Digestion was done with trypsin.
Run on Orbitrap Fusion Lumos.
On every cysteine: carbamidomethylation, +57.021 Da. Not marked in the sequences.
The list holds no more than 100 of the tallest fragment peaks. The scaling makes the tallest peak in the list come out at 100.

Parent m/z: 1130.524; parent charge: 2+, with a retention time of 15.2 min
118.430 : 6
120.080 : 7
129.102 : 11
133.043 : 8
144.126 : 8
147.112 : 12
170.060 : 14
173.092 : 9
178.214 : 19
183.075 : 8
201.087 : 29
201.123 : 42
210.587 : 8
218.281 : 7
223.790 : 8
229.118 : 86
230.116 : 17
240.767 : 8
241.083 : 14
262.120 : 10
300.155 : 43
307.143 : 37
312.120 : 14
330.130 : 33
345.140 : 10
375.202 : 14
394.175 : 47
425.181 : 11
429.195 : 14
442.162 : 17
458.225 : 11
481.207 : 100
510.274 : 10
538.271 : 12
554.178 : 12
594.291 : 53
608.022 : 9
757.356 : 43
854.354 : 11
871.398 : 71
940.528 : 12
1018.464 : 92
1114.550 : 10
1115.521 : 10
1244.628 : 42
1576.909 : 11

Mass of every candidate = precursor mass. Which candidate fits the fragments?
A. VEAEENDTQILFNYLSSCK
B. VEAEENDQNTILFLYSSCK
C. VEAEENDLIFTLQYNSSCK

A, namely VEAEENDTQILFNYLSSCK.

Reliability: near certain
Marked peaks: y1 = 147.112, y2 = 307.143, y3 = 394.175, y4 = 481.207, y5 = 594.291, y6 = 757.356, y7 = 871.398, y8 = 1018.464, y10 = 1244.628, b2 = 229.118, b3 = 300.155, b4 = 429.195, y1-H2O = 129.102, a2 = 201.123, internal EA-CO = 173.092, internal EA-H2O = 183.075, internal EA = 201.087, internal FN = 262.120, internal EAE-H2O = 312.120, internal EAE = 330.130, internal DTQ = 345.140, internal LFN = 375.202, internal FNY = 425.181, internal DTQI = 458.225, Imm-F = 120.080, Imm-C(cam) = 133.043